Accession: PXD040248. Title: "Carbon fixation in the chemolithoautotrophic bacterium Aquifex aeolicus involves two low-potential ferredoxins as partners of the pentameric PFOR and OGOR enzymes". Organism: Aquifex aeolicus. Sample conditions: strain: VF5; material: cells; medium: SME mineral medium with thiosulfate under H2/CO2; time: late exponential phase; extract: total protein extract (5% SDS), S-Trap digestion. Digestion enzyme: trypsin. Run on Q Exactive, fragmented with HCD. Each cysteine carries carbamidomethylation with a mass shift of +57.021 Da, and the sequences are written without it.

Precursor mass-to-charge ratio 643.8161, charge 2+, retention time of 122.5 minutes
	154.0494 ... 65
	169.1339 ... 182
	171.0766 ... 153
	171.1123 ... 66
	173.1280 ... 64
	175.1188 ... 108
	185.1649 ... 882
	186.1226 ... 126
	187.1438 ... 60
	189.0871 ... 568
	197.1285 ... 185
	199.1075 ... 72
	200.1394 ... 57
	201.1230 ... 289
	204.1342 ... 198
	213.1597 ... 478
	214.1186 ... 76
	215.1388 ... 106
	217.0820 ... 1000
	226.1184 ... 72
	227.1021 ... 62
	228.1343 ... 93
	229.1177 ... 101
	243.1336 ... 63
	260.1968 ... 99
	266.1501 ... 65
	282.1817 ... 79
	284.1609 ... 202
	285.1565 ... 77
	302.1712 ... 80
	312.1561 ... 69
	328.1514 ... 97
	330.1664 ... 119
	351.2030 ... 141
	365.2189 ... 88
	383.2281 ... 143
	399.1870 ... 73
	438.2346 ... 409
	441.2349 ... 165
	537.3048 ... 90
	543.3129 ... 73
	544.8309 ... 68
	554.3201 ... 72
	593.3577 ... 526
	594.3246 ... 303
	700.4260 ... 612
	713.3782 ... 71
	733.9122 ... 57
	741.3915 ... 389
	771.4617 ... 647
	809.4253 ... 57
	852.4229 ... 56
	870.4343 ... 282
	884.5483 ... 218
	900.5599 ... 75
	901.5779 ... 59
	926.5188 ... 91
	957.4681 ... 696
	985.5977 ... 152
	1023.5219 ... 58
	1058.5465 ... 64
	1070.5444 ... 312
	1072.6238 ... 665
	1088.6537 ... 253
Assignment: SELSEFGVSFGK
Match confidence: 99%
Other possibilities: -
Molecular formula: C58H87N13O20; Precursor error: -1.1 ppm; Explained intensity: 38%; Bond coverage: 9 of 11; Source protein: Uncharacterized protein aq_1850 (aq_1850, O67702); Organism: Aquifex aeolicus; Observed mass: 1285.618 Da; Cleavage: one end was not made by the enzyme; Stretches of unproven order: S1-E2, G11-K12
Peak annotations: b2 (217.0820); y9 (957.4681); a2 (189.0871); y4 (438.2346); y7 (741.3915); y10 (1070.5444); y6 (594.3246); y8 (870.4343); y2 (204.1342); y3 (351.2030); y2-H2O (186.1226); b3 (330.1664); y5 (537.3048); a3 (302.1712); b4-H2O (399.1870); b3-H2O (312.1561); y8-H2O (852.4229)